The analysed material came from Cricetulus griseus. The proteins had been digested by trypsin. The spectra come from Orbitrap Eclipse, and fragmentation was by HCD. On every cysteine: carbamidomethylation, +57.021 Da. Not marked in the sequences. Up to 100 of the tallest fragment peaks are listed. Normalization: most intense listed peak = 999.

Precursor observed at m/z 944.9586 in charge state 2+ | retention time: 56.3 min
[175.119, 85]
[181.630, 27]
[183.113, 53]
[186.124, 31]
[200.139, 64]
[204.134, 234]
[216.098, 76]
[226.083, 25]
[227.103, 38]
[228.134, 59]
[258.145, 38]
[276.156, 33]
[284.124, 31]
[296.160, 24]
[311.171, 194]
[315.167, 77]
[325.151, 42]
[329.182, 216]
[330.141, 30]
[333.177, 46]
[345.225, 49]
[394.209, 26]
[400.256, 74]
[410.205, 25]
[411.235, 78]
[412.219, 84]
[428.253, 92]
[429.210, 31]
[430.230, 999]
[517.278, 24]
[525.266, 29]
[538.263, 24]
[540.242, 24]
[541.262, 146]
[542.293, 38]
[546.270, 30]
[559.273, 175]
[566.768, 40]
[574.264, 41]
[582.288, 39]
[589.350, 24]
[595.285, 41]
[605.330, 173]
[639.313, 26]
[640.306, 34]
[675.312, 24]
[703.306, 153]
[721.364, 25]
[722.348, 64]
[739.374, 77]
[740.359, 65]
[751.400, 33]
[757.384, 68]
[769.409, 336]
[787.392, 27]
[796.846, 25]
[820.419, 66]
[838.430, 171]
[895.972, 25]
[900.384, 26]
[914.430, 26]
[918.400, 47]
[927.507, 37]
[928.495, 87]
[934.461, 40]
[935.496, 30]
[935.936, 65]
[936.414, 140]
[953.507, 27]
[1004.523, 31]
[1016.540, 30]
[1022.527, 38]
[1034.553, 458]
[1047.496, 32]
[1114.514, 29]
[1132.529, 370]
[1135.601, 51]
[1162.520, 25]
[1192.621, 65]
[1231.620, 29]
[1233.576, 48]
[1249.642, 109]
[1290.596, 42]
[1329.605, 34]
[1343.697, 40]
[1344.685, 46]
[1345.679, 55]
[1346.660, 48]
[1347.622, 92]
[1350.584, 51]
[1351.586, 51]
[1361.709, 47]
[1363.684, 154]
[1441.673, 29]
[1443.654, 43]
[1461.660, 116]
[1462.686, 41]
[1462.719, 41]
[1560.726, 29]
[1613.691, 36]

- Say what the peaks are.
  y2 = 204.134, y3 = 333.177, y4 = 430.230, y5 = 559.273, y7 = 769.409, y8 = 936.414, y10 = 1132.529, y10 2+ = 566.768, y11 = 1233.576, y12 = 1290.596, y13 = 1347.622, y14 = 1461.660, y15 = 1560.726, b3 = 329.182, b4 = 428.253, b5 = 542.293, b8 = 757.384, b10 = 953.507, y2-H2O = 186.124, y3-H2O = 315.167, y4-H2O = 412.219, y5-H2O = 541.262, y7-H2O = 751.400, y8-H3PO4 = 838.430, y8-H2O = 918.400, y10-H3PO4 = 1034.553, y10-H2O = 1114.514, y11-H3PO4 = 1135.601, y12-H3PO4 = 1192.621, y13-H3PO4 = 1249.642, y13-H2O = 1329.605, y14-H3PO4 = 1363.684, y14-H2O = 1443.654, b2-H2O = 183.113, b3-H2O = 311.171, b5-NH3 = 525.266, b6-NH3 = 582.288, b7-NH3 = 639.313, b8-H2O = 739.374, b8-NH3 = 740.359, b10-H2O = 935.496, b11-H3PO4 = 1022.527, b14-H3PO4 = 1361.709, b14-H2O = 1441.673, a4 = 400.256, p-H3PO4 2+ = 895.972, int(QV-CO) = 200.139, int(SQ) = 216.098, int(EP) = 227.103, int(QV) = 228.134, int(PEG) = 284.124, int(NGGT) = 330.141, int(SQVN) = 429.210, int(PVS(ph)PI) = 574.264, int(PVS(ph)PIE) = 703.306

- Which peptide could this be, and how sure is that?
  LSQVNGGTPVS(ph)PIEPEGK
Certainty: 99%

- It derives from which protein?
  Myb-binding protein 1A isoform X3 (Mybbp1a, A0A9J7GDD4), residues 1275 to 1292 (not unique: other genes encoding it, 1).

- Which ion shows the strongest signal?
  m/z 430.230, ion y4, the last 4 residues (PEGK), charge 1+.